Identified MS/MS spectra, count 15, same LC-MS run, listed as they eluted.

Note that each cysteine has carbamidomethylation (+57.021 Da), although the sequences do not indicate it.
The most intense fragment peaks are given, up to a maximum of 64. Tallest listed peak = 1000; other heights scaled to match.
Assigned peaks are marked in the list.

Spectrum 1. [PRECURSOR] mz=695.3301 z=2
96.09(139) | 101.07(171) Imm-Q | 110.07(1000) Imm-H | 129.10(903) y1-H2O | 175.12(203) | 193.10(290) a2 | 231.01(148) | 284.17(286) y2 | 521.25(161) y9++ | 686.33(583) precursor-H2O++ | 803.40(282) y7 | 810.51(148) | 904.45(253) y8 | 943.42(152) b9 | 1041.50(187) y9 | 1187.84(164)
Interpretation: GYQHTAEVGYHK (prob. 90%)

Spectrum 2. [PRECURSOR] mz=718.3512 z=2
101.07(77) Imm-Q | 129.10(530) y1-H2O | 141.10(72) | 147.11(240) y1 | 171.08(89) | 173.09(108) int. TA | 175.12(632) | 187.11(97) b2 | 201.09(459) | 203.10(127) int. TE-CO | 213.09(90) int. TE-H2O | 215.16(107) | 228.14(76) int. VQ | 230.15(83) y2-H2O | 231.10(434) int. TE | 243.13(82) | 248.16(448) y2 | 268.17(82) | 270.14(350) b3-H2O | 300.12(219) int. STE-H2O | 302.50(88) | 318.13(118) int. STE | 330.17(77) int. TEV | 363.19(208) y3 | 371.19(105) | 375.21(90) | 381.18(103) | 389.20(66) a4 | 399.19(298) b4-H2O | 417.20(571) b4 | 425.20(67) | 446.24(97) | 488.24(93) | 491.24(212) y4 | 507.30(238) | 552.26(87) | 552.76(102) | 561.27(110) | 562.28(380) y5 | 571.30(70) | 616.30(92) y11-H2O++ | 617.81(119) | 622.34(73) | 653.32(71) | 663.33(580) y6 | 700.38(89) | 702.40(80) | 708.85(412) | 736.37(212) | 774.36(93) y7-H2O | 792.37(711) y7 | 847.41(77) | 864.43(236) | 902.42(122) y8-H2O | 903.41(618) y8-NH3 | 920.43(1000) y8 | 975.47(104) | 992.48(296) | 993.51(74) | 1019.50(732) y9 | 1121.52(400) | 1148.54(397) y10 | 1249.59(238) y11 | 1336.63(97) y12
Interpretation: VSTEVQETAQDTK (prob. 99%)
Looks chimeric with: EAIEQQNDGFKR (2+), giving y1 175.12, b2 201.09, y4 507.30, y6 736.37, y7 864.43, y8 992.48

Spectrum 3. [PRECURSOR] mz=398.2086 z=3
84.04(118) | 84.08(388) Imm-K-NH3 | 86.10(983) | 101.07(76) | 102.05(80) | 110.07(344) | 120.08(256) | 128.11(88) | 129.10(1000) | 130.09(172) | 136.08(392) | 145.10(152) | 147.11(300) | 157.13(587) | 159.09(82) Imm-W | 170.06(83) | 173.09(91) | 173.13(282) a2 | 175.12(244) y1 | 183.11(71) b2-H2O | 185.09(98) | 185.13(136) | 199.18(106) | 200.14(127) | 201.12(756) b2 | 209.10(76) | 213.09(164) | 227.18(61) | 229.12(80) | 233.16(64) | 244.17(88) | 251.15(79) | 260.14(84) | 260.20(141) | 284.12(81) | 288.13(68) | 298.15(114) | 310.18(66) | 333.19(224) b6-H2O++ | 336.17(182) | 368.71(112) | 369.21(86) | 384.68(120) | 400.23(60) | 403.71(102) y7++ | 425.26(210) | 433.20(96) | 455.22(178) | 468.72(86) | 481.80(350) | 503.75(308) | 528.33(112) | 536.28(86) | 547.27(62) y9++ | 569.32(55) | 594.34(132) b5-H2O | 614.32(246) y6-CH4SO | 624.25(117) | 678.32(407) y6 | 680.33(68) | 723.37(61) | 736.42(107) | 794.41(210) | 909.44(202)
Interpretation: VTWKPAM[Oxidation]TSR (prob. 99%)

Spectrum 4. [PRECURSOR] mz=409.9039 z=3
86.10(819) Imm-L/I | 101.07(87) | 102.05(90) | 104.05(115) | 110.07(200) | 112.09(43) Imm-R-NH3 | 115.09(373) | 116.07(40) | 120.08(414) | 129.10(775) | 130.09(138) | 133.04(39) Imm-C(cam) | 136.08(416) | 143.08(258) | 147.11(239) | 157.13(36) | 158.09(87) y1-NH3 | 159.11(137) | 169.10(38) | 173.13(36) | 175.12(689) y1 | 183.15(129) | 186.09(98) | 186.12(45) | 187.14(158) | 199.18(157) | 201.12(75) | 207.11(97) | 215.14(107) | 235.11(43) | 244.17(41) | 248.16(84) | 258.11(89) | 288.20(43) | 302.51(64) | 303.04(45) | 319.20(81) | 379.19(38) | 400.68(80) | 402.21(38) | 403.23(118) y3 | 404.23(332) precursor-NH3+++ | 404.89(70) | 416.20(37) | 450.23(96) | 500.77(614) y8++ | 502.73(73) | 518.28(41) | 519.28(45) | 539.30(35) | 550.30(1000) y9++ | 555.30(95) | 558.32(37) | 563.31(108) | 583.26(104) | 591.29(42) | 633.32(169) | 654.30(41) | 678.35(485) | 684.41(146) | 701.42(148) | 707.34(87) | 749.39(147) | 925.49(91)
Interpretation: KVCRPAILDR (prob. 98%)
Looks chimeric with: AADLMATK (2+), giving b2 143.08, y1 147.11, y2 248.16, b3 258.11, y3 319.20, y4 450.23, y6 678.35, y7 749.39

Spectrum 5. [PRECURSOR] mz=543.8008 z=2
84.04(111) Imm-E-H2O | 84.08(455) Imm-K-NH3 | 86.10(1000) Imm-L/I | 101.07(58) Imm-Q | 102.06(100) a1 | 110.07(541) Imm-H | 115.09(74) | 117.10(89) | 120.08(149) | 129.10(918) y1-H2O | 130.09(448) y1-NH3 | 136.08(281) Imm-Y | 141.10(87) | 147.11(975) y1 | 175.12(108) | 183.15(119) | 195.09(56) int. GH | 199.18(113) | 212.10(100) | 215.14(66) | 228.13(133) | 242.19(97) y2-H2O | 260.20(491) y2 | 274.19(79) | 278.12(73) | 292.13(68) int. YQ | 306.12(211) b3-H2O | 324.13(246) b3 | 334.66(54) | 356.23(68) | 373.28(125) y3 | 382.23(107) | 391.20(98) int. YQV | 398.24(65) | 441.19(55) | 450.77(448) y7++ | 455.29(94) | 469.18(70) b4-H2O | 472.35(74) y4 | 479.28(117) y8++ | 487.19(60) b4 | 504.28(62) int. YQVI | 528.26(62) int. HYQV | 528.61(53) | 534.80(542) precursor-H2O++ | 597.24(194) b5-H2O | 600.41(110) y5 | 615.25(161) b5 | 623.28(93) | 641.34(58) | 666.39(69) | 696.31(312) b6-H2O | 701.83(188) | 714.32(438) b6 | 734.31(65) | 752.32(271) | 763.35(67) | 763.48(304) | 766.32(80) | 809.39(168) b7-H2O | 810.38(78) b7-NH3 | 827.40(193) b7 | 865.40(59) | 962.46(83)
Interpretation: EGHYQVILK (prob. 99%)
Looks chimeric with: VQKVPNPIESCTQK (3+), giving b2 228.13, b3 356.23, y5 623.28, b6 666.39, y6 752.32, y8 962.46

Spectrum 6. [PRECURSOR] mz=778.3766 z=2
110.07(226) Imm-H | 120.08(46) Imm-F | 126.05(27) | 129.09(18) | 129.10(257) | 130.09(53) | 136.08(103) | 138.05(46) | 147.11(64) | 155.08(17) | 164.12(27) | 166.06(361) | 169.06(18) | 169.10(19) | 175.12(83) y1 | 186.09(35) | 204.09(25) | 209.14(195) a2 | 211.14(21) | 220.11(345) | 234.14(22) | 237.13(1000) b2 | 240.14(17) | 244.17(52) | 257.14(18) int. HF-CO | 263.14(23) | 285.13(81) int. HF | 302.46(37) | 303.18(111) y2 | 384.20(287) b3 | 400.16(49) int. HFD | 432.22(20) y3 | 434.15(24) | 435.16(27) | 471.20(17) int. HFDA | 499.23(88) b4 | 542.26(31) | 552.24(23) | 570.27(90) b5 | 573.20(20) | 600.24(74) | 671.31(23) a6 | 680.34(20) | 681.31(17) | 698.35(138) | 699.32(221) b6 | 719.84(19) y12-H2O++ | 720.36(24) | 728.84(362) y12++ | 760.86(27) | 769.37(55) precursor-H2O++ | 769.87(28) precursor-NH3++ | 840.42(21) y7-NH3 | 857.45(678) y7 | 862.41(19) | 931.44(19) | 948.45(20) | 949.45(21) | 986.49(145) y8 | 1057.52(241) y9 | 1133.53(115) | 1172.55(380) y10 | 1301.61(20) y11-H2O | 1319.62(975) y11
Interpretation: VHFDAEPNTLEQR (prob. 99%)

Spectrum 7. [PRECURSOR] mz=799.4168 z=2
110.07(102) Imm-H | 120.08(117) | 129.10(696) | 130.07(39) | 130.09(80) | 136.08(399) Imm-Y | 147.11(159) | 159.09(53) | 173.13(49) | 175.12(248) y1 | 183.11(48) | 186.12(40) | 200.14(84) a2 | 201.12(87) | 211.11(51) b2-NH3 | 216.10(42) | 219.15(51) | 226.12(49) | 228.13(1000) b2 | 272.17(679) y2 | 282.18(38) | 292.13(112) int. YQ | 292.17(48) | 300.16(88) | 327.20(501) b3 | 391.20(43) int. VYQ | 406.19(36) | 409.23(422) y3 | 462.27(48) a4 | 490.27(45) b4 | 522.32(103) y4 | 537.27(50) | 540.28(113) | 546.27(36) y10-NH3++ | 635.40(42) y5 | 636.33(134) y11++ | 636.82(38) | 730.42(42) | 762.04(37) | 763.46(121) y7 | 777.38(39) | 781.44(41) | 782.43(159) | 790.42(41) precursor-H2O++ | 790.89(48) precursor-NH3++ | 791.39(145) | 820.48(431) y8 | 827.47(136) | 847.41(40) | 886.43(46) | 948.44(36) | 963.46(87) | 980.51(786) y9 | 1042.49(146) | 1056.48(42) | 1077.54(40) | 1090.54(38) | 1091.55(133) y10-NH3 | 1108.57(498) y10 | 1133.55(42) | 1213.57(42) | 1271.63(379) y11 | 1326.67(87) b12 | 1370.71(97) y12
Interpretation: LNVYQCGGALIHPR (prob. 99%)

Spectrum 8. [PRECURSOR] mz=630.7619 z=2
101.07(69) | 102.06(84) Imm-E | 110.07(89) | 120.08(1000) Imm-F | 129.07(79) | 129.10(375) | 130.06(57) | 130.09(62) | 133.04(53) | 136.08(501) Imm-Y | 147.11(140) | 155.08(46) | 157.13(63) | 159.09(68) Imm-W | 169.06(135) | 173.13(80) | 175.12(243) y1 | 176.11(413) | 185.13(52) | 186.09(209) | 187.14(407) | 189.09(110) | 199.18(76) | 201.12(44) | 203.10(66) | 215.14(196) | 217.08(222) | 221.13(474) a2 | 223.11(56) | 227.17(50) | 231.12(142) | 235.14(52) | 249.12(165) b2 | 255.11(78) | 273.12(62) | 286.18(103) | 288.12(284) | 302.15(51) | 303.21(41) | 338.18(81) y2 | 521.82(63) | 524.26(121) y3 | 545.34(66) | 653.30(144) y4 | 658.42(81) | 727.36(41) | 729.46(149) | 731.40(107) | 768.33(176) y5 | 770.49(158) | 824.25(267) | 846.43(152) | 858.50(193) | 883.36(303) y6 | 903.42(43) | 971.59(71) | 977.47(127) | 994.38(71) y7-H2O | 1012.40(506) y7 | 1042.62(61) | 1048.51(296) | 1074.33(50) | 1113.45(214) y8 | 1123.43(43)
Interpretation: FTEDDEWYR (prob. 99%)

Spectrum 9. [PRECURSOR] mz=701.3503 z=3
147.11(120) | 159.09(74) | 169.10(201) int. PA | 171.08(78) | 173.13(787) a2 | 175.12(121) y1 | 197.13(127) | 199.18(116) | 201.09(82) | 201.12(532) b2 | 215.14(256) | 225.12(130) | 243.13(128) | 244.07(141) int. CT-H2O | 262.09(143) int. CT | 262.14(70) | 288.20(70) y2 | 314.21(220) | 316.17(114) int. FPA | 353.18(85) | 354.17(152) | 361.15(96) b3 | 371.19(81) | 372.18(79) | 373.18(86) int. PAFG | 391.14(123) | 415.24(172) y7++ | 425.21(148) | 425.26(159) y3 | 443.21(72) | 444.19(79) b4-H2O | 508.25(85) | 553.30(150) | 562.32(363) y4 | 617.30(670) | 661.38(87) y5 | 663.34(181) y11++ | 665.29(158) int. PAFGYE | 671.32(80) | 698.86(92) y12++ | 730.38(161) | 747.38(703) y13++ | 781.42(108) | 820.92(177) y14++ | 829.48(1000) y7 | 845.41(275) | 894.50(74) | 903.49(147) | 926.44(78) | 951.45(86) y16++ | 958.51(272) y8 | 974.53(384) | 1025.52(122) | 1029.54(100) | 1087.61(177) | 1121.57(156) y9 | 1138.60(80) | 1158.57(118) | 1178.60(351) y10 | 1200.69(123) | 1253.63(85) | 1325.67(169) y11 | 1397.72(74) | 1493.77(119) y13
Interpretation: SLCTFPAFGYEPAVHHIR (prob. 99%)
Looks chimeric with: EIEALDLPPM[Oxidation]EK (2+), giving y1 147.11, b2 243.13, b3 372.18, b4 443.21, y5 617.30, b6 671.32, y6 730.38, y7 845.41, y10 1158.57

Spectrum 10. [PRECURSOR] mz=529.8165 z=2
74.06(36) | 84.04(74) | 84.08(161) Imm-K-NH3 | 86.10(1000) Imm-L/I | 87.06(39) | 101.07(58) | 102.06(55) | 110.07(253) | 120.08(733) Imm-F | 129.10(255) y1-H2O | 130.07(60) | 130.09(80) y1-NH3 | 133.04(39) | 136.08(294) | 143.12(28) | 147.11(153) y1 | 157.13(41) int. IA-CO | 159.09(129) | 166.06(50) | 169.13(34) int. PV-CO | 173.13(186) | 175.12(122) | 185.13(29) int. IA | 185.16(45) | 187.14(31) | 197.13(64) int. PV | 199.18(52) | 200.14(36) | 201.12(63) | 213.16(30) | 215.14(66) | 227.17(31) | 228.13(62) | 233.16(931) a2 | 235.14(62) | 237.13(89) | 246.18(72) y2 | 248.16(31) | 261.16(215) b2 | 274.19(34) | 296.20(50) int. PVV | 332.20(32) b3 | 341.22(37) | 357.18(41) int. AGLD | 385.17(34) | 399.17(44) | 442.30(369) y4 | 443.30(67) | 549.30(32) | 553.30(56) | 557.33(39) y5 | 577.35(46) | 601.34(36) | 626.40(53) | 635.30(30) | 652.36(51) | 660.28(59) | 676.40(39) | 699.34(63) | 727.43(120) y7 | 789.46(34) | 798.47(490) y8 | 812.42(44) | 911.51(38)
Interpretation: FIAGLDPVVK (prob. 99%)

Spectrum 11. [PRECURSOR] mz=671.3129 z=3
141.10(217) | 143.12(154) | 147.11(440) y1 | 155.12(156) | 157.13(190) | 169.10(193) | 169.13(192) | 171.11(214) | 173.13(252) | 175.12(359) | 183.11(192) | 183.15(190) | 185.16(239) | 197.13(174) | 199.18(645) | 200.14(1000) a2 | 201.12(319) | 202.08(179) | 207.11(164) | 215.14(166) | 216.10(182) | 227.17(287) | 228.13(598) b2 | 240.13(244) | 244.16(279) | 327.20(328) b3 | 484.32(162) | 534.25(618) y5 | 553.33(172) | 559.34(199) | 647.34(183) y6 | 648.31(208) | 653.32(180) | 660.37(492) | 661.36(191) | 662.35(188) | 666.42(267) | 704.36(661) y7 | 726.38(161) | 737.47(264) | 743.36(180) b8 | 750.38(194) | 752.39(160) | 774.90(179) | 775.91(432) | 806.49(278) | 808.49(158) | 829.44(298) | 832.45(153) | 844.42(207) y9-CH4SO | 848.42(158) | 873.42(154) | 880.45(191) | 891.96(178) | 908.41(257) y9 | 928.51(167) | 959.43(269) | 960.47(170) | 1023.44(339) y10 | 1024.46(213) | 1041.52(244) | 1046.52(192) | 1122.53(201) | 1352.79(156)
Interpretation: NIVACGAGFVDGM[Oxidation]GLGDNTK (prob. 90%)

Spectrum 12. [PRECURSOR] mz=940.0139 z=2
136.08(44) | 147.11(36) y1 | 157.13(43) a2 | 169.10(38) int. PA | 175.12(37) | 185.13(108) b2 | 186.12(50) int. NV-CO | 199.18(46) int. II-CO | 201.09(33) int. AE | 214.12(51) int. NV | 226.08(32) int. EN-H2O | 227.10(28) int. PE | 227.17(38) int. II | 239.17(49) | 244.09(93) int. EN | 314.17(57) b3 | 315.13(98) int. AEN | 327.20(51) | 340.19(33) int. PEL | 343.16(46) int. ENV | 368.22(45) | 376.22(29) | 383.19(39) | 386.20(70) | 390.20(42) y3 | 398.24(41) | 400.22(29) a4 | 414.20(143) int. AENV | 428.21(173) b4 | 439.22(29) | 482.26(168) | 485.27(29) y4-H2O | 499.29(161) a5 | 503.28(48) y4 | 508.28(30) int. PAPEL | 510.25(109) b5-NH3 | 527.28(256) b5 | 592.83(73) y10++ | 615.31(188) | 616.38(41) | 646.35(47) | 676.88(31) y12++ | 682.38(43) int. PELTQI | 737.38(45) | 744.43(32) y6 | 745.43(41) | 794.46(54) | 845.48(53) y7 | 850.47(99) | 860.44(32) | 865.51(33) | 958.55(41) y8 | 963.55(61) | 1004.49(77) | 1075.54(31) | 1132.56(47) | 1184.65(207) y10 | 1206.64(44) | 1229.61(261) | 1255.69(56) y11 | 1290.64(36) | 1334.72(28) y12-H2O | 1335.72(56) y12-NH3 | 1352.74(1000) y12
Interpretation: LAENVPAPELTQIINEK (prob. 99%)

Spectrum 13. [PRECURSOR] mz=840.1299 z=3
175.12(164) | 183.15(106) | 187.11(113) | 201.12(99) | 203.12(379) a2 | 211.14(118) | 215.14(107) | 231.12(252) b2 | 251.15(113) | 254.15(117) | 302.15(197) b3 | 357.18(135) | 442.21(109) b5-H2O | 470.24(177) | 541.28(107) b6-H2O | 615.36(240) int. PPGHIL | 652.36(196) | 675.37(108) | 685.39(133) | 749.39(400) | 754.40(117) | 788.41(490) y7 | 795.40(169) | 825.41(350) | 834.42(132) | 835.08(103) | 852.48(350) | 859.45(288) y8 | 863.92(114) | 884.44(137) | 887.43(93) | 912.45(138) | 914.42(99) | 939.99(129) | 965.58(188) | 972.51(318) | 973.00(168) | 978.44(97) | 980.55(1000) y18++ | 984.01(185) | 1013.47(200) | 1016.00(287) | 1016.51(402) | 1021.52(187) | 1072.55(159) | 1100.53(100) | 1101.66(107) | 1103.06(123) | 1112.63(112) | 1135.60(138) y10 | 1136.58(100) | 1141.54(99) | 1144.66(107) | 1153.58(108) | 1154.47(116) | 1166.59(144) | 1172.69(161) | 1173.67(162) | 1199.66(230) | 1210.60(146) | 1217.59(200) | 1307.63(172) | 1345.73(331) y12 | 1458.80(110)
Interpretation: MVAASVPPGHILPLYIAPLTNESK (prob. 90%)
Looks chimeric with: GCGICHGVAGNAYSFLSLYQLTK (3+), giving y5 652.36, y7 852.48, y9 1112.63, y10 1199.66

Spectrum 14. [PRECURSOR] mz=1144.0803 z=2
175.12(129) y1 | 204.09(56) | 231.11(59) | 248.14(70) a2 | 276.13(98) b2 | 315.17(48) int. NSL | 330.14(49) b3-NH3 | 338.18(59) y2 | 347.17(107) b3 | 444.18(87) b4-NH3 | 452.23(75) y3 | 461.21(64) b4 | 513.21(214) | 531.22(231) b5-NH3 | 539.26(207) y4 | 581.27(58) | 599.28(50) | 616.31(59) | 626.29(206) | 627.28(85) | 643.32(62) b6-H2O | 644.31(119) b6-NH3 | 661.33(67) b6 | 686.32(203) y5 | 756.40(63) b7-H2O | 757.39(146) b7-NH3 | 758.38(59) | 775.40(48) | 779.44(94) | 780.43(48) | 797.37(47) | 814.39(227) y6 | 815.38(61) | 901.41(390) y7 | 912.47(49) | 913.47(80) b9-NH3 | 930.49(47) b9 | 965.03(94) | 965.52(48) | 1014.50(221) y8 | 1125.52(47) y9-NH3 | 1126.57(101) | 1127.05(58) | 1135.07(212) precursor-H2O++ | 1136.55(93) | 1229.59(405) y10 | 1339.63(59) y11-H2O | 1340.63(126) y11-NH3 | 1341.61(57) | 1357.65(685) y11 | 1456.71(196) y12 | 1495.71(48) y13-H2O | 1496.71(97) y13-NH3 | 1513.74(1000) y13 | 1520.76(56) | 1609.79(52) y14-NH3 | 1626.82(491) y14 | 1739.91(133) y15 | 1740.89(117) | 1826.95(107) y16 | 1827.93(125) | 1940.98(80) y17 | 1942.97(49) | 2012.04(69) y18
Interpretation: QFANSLLGVQSQLSQFSNYR (prob. 99%)

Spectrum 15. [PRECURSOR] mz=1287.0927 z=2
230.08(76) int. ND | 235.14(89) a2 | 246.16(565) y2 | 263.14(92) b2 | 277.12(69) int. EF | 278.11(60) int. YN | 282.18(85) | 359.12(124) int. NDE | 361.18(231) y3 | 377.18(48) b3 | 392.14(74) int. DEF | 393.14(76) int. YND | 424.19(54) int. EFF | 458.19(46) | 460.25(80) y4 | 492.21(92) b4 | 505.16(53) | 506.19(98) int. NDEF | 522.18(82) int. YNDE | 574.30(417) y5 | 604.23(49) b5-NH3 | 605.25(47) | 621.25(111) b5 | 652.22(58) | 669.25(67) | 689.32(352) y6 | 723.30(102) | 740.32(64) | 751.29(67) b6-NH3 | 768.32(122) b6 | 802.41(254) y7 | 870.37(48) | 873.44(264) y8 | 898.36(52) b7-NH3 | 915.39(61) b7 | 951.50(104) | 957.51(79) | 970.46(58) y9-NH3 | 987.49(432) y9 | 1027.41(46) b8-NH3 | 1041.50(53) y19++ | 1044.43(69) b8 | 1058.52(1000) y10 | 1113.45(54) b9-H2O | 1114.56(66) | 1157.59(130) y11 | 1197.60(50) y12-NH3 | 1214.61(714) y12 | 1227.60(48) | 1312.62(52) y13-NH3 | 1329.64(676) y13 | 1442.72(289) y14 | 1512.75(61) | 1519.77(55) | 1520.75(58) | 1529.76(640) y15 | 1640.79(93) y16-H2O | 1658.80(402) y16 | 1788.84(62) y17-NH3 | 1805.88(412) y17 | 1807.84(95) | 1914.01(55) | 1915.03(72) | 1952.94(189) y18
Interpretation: VYNDEFFESLDGVANALDNVDAR (prob. 99%)

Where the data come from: The sample was prepared from Nasonia vitripennis. Peptides were generated by digestion with trypsin. Acquired on Q Exactive HF.